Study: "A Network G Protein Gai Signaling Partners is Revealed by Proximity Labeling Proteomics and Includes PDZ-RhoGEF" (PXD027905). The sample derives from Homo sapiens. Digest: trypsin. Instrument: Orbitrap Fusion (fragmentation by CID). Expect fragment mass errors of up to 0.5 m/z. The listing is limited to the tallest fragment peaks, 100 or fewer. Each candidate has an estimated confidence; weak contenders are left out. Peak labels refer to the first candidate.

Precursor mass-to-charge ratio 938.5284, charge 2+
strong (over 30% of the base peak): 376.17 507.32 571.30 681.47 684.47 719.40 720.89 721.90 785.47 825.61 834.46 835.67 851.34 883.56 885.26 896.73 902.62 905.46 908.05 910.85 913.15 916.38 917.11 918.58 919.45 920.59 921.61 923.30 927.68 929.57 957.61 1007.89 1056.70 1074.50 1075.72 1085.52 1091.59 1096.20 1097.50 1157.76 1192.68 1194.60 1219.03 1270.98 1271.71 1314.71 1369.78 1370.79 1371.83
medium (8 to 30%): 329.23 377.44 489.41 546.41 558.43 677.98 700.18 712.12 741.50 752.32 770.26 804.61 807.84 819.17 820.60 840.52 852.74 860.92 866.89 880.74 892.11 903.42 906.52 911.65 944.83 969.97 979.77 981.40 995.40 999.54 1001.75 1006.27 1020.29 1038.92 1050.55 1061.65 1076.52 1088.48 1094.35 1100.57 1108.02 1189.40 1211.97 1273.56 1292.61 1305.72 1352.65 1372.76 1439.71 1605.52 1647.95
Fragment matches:
  957.61 b(7)
  719.40 y(4)
  507.32 y(2)
  929.57 precursor-H2O++
  1157.76 b(9)
  785.47 b(5)
  1369.78 b(11)
  919.45 y(6)
  571.30 b(3)
  1192.68 y(9)
  1056.70 b(8)
  376.17 y(1)
  684.47 b(4)
  1091.59 y(8)
  546.41 y(8)++
  489.41 y(2)-H2O
  1305.72 y(10)
  329.23 b(1)
  820.60 y(5)
Peptide call: (+229.16)-VIELTGDVTPDMK(+229.16)
Certainty: 99%
Mods: a TMT 6/10/11-plex tag on the N-terminus and a TMT 6/10/11-plex tag on K13; Formula: C77[13C]8H144N16[15N]2O26S; Explained intensity: 26%; From protein: Activating signal cointegrator 1 complex subunit 3 (ASCC3, Q8N3C0); Taxon: Homo sapiens; Order not shown by the fragments: I2-E3, G6-D7, P10-D11